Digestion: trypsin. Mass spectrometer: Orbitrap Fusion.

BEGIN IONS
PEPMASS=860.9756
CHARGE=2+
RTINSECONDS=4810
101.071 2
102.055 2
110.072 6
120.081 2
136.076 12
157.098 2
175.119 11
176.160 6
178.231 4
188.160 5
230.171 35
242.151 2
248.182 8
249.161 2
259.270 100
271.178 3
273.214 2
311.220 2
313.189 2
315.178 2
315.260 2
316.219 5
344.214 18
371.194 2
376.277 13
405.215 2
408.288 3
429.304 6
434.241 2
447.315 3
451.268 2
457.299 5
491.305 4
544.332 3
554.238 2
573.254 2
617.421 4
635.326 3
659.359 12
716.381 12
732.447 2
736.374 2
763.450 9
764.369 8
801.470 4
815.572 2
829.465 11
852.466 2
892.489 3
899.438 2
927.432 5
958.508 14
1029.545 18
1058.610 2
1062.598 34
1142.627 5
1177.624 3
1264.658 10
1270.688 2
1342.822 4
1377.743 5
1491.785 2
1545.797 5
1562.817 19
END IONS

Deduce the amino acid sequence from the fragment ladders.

The precursor m/z of 860.9756 at charge 2+ translates to a neutral mass of 1719.937 Da.

y ladder, starting at 19.018 for water plus a proton, read from the C-terminus:
y1 175.119: +156.101 = R
y3 451.268: +276.149 = maybe L/I + Y; order not shown
y? 763.450: +312.182 = a gap, left open
y? 892.489: +129.039 = E
y? 1062.598: +170.109 = maybe A + V, or G + L/I; order not shown
y? 1177.624: +115.026 = a gap consistent with D
y? 1264.658: +87.034 = S
y? 1377.743: +113.085 = L/I
MH+ - last y ion: 343.20 = N with the terminal +229.16

Here is the b series, read from the N-terminus and starting from a proton (1.007):
b1 344.214: +343.207 = N with the terminal +229.16
b2 457.299: +113.085 = L/I
b3 544.332: +87.033 = S
b4 659.359: +115.027 = a gap consistent with D
b5 716.381: +57.022 = G
b6 829.465: +113.084 = L/I
b7 958.508: +129.043 = E
b8 1029.545: +71.037 = A
b9 1142.627: +113.082 = L/I
b10 1270.688: +128.061 = Q
From the final b ion to the whole peptide (MH+ minus water): 432.25 = a gap, left open

Sequence with mass gaps: (+229.16)-NLS[115.027 Da]GLEALQ[276.149 Da]R. Read L as L or I.

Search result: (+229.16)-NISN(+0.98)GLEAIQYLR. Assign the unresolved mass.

115.027 Da is N(+0.98), whose residues add up to 115.027.
276.149 Da is YL, whose residues add up to 276.147.
Total: 1719.936 Da calculated, 1719.937 Da from the precursor.

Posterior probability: 99%
Peak identities: 175.119 is y_1+; 451.268 is y_3+; 763.450 is y_6+; 892.489 is y_7+; 1062.598 is y_9+; 1177.624 is y_10+; 1264.658 is y_11+; 1377.743 is y_12+; 344.214 is b_1+; 457.299 is b_2+; 544.332 is b_3+; 659.359 is b_4+; 716.381 is b_5+; 829.465 is b_6+; 958.508 is b_7+; 1029.545 is b_8+; 1142.627 is b_9+; 1270.688 is b_10+; 271.178 is y_2-NH3+; 434.241 is y_3-NH3+; 316.219 is a_1+; 429.304 is a_2+; 801.470 is a_6+; 852.466 is p-NH3++; 242.151 is internal IQ; 313.189 is internal AIQ; 371.194 is internal GLEA; 405.215 is internal IQY; 101.071 is immonium Q; 102.055 is immonium E; 136.076 is immonium Y; 230.171 is whole tag